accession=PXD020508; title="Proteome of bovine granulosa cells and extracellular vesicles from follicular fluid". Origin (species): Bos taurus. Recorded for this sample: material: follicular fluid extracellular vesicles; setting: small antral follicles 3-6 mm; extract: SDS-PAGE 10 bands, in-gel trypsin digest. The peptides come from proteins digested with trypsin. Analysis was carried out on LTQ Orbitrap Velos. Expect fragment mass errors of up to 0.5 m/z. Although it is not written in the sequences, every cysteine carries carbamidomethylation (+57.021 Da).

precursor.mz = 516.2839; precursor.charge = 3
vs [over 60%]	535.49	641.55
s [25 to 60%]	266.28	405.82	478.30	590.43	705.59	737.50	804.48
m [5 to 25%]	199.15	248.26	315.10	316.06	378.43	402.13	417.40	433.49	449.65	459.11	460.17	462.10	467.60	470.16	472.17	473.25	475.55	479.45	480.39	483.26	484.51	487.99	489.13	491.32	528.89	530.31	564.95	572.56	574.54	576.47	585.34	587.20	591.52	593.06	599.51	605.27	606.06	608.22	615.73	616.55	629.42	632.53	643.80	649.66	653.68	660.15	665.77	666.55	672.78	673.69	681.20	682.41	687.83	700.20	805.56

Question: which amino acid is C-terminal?
Residue: lysine (K).

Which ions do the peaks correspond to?
491.32	y_5
590.43	y_6 +V
737.50	y_7 +F
433.49	y_8++ +K
462.10	y_9++ +G
535.49	y_10++ +F
593.06	y_11++ +D
641.55	y_12++ +P
705.59	y_13++ +K
266.28	b_2 +HK
478.30	b_4 +PD
682.41	b_6 +FG
405.82	b_7++ +K
528.89	b_9++ +FV
585.34	b_10++ +L
632.53	y_12-H2O++
248.26	b_2-H2O
576.47	b_10-H2O++
591.52	y_6 M+1

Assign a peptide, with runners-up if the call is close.
HKPDFGKFVLSSGK (confidence 99%)

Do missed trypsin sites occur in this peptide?
Total missed: 1 (after K7).

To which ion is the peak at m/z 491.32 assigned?
The ion at m/z 491.32 is y_5, corresponding to the last 5 residues (LSSGK), charge 1+.